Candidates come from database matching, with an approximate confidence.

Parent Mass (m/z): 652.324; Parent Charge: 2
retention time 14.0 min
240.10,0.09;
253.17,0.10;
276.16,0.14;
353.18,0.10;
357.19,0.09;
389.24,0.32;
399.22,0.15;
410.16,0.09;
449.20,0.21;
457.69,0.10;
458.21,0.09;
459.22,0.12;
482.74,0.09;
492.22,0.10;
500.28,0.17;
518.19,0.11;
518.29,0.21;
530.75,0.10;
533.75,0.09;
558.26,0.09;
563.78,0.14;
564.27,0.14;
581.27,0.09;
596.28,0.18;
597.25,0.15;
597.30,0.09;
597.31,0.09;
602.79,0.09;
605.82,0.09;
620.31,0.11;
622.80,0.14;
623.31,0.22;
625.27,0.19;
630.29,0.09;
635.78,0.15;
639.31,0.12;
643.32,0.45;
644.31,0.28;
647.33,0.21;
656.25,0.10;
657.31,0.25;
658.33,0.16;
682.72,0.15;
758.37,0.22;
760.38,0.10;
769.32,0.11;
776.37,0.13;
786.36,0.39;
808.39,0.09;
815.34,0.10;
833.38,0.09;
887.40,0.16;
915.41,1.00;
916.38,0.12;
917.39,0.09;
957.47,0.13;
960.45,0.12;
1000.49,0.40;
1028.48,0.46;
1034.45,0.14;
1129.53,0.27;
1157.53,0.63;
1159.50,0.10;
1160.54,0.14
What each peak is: y2 at 276.16 | y3 at 389.24 | y4 at 518.29 | y5 at 647.33 | y6 at 776.37 | y8 at 1034.45 | b5 at 657.31 | b6 at 786.36 | b7 at 915.41 | b7++ at 458.21 | b8 at 1028.48 | b9 at 1157.53 | y4-H2O at 500.28 | y5-NH3 at 630.29 | y6-H2O at 758.37 | y7-H2O at 887.40 | b2-NH3 at 253.17 | b5-H2O at 639.31 | b7-H2O++ at 449.20 | a8 at 1000.49 | a9 at 1129.53 | p-H2O++ at 643.32
Putative peptide: IREEEEELEK
Posterior probability: 0.50
Other candidates: LREEEEELEK (0.50)
Leucine and isoleucine cannot be told apart here.
Neutral mass: 1302.633 Da

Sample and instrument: Derived from Adineta vaga. The sample: material: whole animal soluble protein extract. Digestion of the proteins employed trypsin. Data were collected on timsTOF Pro.